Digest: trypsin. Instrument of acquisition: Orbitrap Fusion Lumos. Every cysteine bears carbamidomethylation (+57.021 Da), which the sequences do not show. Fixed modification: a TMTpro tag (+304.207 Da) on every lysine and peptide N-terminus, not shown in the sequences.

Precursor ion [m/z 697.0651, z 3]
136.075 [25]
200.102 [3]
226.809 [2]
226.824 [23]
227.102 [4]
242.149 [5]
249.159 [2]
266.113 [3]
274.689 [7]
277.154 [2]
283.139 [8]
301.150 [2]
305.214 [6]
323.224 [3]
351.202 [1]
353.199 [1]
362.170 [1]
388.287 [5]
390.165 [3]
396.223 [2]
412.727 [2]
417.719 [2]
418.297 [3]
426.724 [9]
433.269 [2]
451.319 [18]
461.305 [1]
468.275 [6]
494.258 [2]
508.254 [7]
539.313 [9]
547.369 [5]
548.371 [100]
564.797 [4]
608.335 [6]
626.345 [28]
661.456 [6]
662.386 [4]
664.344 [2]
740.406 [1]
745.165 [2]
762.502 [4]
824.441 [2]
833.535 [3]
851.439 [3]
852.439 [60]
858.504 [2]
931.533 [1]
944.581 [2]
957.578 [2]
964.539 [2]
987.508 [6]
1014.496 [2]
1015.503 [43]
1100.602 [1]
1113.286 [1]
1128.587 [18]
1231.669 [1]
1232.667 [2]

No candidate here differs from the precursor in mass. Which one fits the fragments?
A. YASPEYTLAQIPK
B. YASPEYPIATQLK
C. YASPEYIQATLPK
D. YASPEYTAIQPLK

Result: C, YASPEYIQATLPK. Matched b and y ions: 9 for A, 6 for B, 12 for C and 7 for D.

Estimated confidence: 99%
Peak identities:
m/z 136.075: immonium Y
m/z 200.102: QA internal
m/z 227.102: PE internal
m/z 242.149: IQ internal
m/z 249.159: YI-CO internal
m/z 274.689: y2^2+
m/z 277.154: YI internal
m/z 283.139: QAT-H2O internal
m/z 301.150: QAT internal
m/z 305.214: cleaved tag
m/z 390.165: PEY internal
m/z 451.319: y1
m/z 468.275: b1
m/z 539.313: b2
m/z 548.371: y2
m/z 608.335: b3-H2O
m/z 626.345: b3
m/z 661.456: y3
m/z 762.502: y4
m/z 824.441: a5
m/z 833.535: y5
m/z 852.439: b5
m/z 987.508: a6
m/z 1015.503: b6
m/z 1128.587: b7